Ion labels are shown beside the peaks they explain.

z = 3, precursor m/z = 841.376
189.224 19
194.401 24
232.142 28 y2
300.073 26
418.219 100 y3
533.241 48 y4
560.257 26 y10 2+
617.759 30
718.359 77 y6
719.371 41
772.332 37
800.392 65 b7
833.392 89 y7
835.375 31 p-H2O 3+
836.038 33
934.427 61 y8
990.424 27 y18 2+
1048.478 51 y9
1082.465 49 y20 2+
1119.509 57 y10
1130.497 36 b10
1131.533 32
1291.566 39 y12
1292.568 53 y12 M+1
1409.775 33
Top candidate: KTEPSAWSQDTGDANTN(deam)GKDWGR (0.99)
Modified residues: deamidation on N17; Calculated mass: 2521.1106 Da; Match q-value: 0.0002; Protein match: Protein LYRIC (MTDH, Q86UE4); Protein's organism: Homo sapiens; Precursor neutral mass: 2521.106 Da; Order taken from the database: K1-E3, P4-S5, A6-W7, S8-D10, G12-D13, G18-K19, G22-R23

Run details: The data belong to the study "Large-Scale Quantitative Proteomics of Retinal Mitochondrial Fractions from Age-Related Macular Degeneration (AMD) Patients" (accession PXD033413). Derived from Homo sapiens. Experimental condition: material: retinal pigment epithelium, organelle-enriched fraction; clinical group: early AMD (Minnesota Grading System stage 2). Cleavage enzyme: trypsin. Acquisition instrument: Orbitrap Fusion Lumos.